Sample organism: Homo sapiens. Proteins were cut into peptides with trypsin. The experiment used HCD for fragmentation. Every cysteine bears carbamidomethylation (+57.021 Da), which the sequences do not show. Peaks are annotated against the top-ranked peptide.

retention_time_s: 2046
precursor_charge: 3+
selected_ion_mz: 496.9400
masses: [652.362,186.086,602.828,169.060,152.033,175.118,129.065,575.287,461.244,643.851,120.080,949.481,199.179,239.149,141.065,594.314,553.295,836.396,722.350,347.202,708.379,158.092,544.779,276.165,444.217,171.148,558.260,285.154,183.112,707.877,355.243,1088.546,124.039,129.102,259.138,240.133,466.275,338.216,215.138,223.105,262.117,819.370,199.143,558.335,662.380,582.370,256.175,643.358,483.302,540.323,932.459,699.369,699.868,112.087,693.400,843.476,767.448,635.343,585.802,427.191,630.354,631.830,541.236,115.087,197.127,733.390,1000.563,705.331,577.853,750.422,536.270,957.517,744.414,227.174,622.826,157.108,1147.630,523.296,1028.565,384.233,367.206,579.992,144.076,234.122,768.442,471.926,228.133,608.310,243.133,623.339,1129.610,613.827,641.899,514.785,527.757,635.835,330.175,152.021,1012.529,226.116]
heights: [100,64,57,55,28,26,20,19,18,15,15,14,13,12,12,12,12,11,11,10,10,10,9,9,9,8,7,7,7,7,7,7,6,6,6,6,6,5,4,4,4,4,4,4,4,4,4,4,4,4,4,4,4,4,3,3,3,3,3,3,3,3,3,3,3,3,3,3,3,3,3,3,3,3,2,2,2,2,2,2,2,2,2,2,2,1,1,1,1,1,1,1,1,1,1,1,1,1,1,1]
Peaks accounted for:
- y11^2, 652.36
- b2, 186.09
- y10^2, 602.83
- b2-NH3, 169.06
- y1, 175.12
- y5, 575.29
- y4, 461.24
- y11-NH3^2, 643.85
- imm F, 120.08
- y8, 949.48
- y10-NH3^2, 594.31
- y9^2, 553.30
- y7, 836.40
- y6, 722.35
- y3, 347.20
- y12-NH3^2 iso1, 708.38
- a2, 158.09
- y9-NH3^2, 544.78
- y2, 276.17
- y4-NH3, 444.22
- VV-CO internal, 171.15
- y5-NH3, 558.26
- b3, 285.15
- y12-NH3^2, 707.88
- VVR internal, 355.24
- y9-NH3, 1088.55
- y2-NH3, 259.14
- NF internal, 262.12
- y7-NH3, 819.37
- VV internal, 199.14
- VR internal, 256.18
- y11-H2O^2, 643.36
- QVVR internal, 483.30
- b5, 540.32
- y8-NH3, 932.46
- imm R-NH3, 112.09
- b7, 767.45
- a9, 1000.56
- y6-NH3, 705.33
- b7-NH3, 750.42
- y1-H2O, 157.11
- b5-NH3, 523.30
- b9, 1028.57
- RIN internal, 384.23
- NF-CO internal, 234.12
- QV internal, 228.13
- b9^2, 514.79
- y3-NH3, 330.18
First choice: GQVVRINFNNATR (confidence 90%)
Monoisotopic mass: 1487.7957 Da
Explained intensity: 73%
Protein match: Gamma-butyrobetaine dioxygenase (BBOX1, O75936)
Protein positions: 284-296
Taxon: Homo sapiens
Observed mass: 1487.798 Da
Stretches of unproven order: G1-Q2